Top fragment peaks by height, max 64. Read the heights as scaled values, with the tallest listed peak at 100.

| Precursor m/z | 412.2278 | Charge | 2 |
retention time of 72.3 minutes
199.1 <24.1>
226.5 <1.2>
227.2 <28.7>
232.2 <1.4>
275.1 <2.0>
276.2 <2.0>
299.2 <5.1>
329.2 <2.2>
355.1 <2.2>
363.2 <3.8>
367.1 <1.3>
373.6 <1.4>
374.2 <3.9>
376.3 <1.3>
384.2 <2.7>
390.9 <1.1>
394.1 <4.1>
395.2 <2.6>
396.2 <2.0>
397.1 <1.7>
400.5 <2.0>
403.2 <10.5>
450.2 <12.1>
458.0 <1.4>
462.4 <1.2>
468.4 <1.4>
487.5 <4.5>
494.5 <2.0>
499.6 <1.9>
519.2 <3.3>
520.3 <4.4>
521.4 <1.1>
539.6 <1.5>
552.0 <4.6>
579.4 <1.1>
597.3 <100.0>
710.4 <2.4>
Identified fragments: y3 = 363.2, y4 = 450.2, y5 = 597.3, y5²⁺ = 299.2, y6 = 710.4, b2 = 227.2, b3 = 374.2, a2 = 199.1, precursor-H2O²⁺ = 403.2
ID: LLFSMGR
P(correct): 99%
Alternative assignments: none close
Chemical formula: C37H62N10O9S
Calculated mass: 822.4422 Da
Share of listed intensity explained: 76%
Source protein: Uncharacterized protein (NWMN_0547, A0A0H3KEP4)
Protein positions: 323-329
Species: Staphylococcus aureus
Precursor neutral mass: 822.441 Da

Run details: This sample is of Staphylococcus aureus subsp. aureus str. Newman origin. Sample details: strain: Newman; material: cells; medium: chemically defined medium without methionine; treatment: methionine addition after methionine deprivation; dose: 10 mM methionine; time: 240 min after methionine addition; method: Orbitrap Elite, label-free. The proteins had been digested by trypsin. These are CID spectra. Fragments were measured at unit resolution, so match them within 0.5 m/z.